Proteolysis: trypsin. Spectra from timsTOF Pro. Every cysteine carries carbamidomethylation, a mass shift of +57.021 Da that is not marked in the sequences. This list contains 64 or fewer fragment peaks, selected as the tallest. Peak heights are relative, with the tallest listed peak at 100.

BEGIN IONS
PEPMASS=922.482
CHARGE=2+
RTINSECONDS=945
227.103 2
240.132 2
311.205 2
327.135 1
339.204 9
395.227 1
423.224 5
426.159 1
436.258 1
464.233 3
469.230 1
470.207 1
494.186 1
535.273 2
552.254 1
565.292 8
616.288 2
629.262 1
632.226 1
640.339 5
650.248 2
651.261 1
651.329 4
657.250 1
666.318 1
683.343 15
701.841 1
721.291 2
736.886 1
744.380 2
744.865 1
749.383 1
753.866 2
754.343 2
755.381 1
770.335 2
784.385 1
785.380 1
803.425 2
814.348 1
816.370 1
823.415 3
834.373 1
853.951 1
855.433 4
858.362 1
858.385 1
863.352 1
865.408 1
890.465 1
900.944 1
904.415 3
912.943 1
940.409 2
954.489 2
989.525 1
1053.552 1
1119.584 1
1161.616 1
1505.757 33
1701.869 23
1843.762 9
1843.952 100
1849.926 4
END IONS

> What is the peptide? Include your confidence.
AAPVPEPEVVATPPADAGR, secure

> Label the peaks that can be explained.
683.343 -> y7 | 784.385 -> y8 | 855.433 -> y9 | 954.489 -> y10 | 1053.552 -> y11 | 640.339 -> y13^2+ | 1505.757 -> y15 | 1701.869 -> y17 | 240.132 -> b3 | 339.204 -> b4 | 436.258 -> b5 | 565.292 -> b6 | 890.465 -> b9 | 989.525 -> b10 | 1161.616 -> b12 | 666.318 -> y7-NH3 | 469.230 -> y10-NH3^2+ | 744.380 -> y15-H2O^2+ | 744.865 -> y15-NH3^2+ | 311.205 -> a4 | 1843.952 -> parent | 423.224 -> PVPE internal | 651.329 -> PEPEVV internal

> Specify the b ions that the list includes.
b3, b4, b5, b6, b9, b10 and b12.

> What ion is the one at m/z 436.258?
Ion b5 is the peak at m/z 436.258: the first 5 residues (AAPVP), charge 1+.

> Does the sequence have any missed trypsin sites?
No, none.

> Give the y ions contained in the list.
y7, y8, y9, y10, y11, y13, y15 and y17.